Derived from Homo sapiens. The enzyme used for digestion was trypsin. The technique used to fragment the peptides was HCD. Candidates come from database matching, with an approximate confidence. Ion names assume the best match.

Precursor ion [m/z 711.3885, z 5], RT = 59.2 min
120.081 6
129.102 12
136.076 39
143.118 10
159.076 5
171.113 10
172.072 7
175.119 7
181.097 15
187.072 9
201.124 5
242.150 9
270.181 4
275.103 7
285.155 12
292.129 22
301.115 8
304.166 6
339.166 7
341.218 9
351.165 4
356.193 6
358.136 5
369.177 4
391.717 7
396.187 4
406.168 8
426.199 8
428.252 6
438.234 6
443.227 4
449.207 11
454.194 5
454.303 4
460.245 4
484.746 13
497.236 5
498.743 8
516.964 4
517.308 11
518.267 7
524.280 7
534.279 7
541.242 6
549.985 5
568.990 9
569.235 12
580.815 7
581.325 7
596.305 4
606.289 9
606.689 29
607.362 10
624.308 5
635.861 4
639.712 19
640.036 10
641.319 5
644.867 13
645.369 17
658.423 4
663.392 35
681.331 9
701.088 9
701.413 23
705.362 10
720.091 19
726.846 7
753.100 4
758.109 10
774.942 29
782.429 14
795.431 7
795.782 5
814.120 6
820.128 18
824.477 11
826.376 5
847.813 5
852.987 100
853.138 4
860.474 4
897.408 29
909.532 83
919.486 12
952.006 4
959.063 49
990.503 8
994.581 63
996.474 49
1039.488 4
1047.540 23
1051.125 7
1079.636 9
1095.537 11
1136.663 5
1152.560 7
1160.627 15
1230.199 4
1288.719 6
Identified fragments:
| m/z | ion |
|---|---|
| 852.987 | y15(2+) |
| 909.532 | y16(2+) |
| 994.581 | y18(2+) |
| 996.474 | b8 |
| 959.063 | y17(2+) |
| 136.076 | immonium Y |
| 663.392 | y18(3+) |
| 774.942 | y13(2+) |
| 606.689 | y16(3+) |
| 897.408 | b7 |
| 701.413 | y12(2+) |
| 1047.540 | y9 |
| 292.129 | b2 |
| 720.091 | y20(3+) |
| 639.712 | y17(3+) |
| 820.128 | y23(3+) |
| 645.369 | y5 |
| 1160.627 | y10 |
| 782.429 | y6 |
| 644.867 | y11(2+) |
| 285.155 | internal NGL |
| 919.486 | y7 |
| 569.235 | b4 |
| 824.477 | y14(2+) |
| 1095.537 | b9 |
| 449.207 | b7(2+) |
| 517.308 | y4 |
| 758.109 | y21(3+) |
| 143.118 | internal AV-28 |
| 171.113 | internal AV |
| 1079.636 | y20(2+) |
| 341.218 | internal GLAV |
| 701.088 | y19(3+) |
| 242.150 | internal LQ |
| 568.990 | y15(3+) |
| 187.072 | internal GE |
| 498.743 | b8(2+) |
| 406.168 | b3 |
| 301.115 | internal GEN |
| 275.103 | b2-17 |
| 726.846 | b13(2+) |
| 1051.125 | y19(2+) |
| 1152.560 | b10 |
| 524.280 | y9(2+) |
| 580.815 | y10(2+) |
| 172.072 | internal NG |
| 175.119 | y1 |
| 391.717 | y6(2+) |
| 428.252 | internal KEAV |
| 120.081 | immonium F |
| 1288.719 | y11 |
| 304.166 | internal GVF |
| 356.193 | internal NGLA |
| 541.242 | a4 |
| 641.319 | b11(2+) |
| 358.136 | internal GENG |
| 1136.663 | y21(2+) |
| 826.376 | b6 |
| 159.076 | internal GE-28 |
| 549.985 | y14(3+) |
| 460.245 | y7(2+) |
| 270.181 | internal AVV |
| 516.964 | y13(3+) |
| 853.138 | y24(3+) |
| 635.861 | y11-18(2+) |
Candidate: YQNYKEAVVGENGLAVIGVFLKLGAHHQTLQR
P(correct): 0.99
Calculated mass: 3551.9001 Da; Explained intensity: 82%; Bonds covered: 26 of 31; Source protein: Carbonic anhydrase 5A, mitochondrial (CA5A, P35218); Position in protein: 164-195; Organism: Homo sapiens; Neutral mass: 3551.906 Da; Residues whose order the peaks leave open: Y1-Q2, K5-E6, G24-A25, T29-Q31